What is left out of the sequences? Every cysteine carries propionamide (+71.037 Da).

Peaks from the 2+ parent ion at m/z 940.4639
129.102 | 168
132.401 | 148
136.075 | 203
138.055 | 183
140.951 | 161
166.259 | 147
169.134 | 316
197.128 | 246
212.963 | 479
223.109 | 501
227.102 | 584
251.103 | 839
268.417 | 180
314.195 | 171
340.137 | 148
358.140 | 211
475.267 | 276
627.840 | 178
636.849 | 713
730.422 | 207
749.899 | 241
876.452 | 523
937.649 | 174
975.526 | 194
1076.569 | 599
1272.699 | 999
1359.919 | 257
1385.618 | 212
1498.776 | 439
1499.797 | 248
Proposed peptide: SYMPEPVTVTWNSGALK
Probability correct: 90%
PTMs: none; Elemental formula: C85H130N20O26S; Calculated mass: 1878.9186 Da; Backbone bonds with an ion: 6 of 16; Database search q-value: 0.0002; Termini: one end was not made by the enzyme
Annotated peaks:
129.10 → y1-H2O
136.08 → immonium Y
169.13 → int PV-CO
197.13 → int PV
223.11 → a2
227.10 → int PE
251.10 → b2
358.14 → int MPE
627.84 → y12-H2O++
636.85 → y12++
749.90 → y14++
876.45 → y8
975.53 → y9
1076.57 → y10
1272.70 → y12
1498.78 → y14

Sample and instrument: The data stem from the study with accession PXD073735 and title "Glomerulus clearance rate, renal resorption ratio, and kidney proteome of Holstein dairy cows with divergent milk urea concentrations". The analysed material came from Bos taurus. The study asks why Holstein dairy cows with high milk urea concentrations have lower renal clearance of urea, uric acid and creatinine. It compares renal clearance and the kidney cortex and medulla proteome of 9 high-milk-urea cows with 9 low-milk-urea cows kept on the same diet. Conditions of this sample: strain: German Holstein; material: kidney cortex and medulla; medium: total mixed ration, 15% crude protein. Enzyme: trypsin. Instrument: Q Exactive HF.